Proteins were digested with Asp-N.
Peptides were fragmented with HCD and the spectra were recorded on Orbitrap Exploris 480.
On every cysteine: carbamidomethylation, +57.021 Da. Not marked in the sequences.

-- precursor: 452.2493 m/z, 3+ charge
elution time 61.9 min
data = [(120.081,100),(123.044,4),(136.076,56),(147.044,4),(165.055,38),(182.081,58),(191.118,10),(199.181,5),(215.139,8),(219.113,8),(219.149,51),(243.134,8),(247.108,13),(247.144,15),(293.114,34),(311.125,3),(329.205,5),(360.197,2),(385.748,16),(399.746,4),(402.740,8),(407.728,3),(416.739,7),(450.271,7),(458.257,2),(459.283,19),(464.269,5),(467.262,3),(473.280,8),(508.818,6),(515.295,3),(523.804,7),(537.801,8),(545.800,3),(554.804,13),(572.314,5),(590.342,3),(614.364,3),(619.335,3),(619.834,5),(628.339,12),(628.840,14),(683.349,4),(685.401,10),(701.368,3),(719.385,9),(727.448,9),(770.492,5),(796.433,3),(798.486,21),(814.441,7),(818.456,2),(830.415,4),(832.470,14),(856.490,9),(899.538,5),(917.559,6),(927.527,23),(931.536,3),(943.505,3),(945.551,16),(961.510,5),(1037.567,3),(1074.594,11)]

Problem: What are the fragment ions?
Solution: y(1) +Y 182.081; y(2) +E 311.125; y(8) 1037.567; y(9)++ +A 554.804; y(10)++ +F 628.339; b(2) +VF 247.144; b(7) 818.456; b(8) +L 931.536; y(2)-H2O 293.114; y(9)-H2O++ 545.800; y(10)-H2O++ 619.335; a(2) 219.149; int. FA-CO 191.118; int. EL-CO 215.139; int. FA 219.113; int. EL 243.134; F immonium 120.081; Y immonium 136.076; y(10)++ isotope 628.840

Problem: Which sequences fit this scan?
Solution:
  VFASRKELLEY 99%

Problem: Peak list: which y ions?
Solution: y1, y2, y8, y9 and y10.